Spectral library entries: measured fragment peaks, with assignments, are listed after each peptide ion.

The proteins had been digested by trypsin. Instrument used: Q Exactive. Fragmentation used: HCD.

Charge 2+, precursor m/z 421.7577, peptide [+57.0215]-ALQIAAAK
101.071	87	a1+
102.055	5	?
110.072	22	?
113.071	5	?
120.081	43	?
129.065	5	b1+
129.102	60	y1-H2O+
130.086	27	y1-NH3+
136.075	22	?
141.102	9	?
141.138	10	?
143.118	77	?
147.112	48	y1+
157.133	11	?
158.092	5	?
169.133	25	?
171.112	9	?
173.128	5	?
175.119	26	?
177.102	21	?
183.113	32	?
197.128	16	?
200.139	10	y2-H2O+
201.123	27	y2-NH3+
214.135	4	?
214.155	100	a2+
216.098	4	?
217.117	14	?
218.150	18	y2+
229.117	15	?
232.140	5	?
242.149	35	b2+
242.185	20	?
244.165	14	?
251.101	14	?
258.143	10	?
272.171	9	?
276.154	10	?
282.144	9	?
289.186	13	y3+
296.158	15	?
313.186	13	int(QIA)
325.185	4	?
339.204	5	?
360.222	25	y4+
367.197	10	?
370.209	9	b3+
375.227	16	?
384.223	9	int(QIAA)
455.258	5	?
467.223	4	?
473.307	19	y5+
498.266	5	?
545.329	22	?
557.304	10	?
564.277	13	?
574.335	24	?
583.356	10	?
584.342	30	y6-NH3+
601.366	39	y6+
616.365	32	?
673.374	11	?
674.370	17	?
714.446	10	y7+
Match confidence: strong, 85%

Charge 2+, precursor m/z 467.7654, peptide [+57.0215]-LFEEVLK
101.071	8	?
102.055	4	imm(E)
110.071	10	?
116.070	3	?
120.081	100	imm(F)
129.102	28	y1-H2O+
130.065	11	?
130.086	17	y1-NH3+
136.076	14	?
143.118	29	a1+
147.113	20	y1+
157.133	9	?
158.092	9	?
159.091	27	?
171.112	16	b1+
172.071	4	?
173.128	18	?
175.119	30	?
177.102	4	?
185.164	18	?
187.107	4	?
187.144	27	?
196.144	15	?
197.128	17	?
201.122	9	?
205.097	4	?
213.160	4	?
214.154	4	?
215.138	4	?
224.138	5	?
231.096	3	?
233.164	13	?
243.133	7	?
246.180	19	?
259.090	5	?
260.194	3	y2+
284.160	4	?
288.202	22	?
318.179	10	b2+
357.211	9	?
359.203	8	?
372.177	13	?
375.223	3	?
417.244	15	?
447.226	3	b3+
458.746	11	?
474.226	5	?
486.253	4	?
504.262	14	?
519.242	3	?
528.273	3	?
546.284	15	?
573.295	5	?
574.298	8	?
576.263	5	b4+
601.339	4	?
617.352	16	y5+
618.341	3	?
633.341	3	?
693.356	31	?
764.417	18	y6+
776.430	4	?
821.439	51	?
891.465	3	?
Match confidence: strong, 85%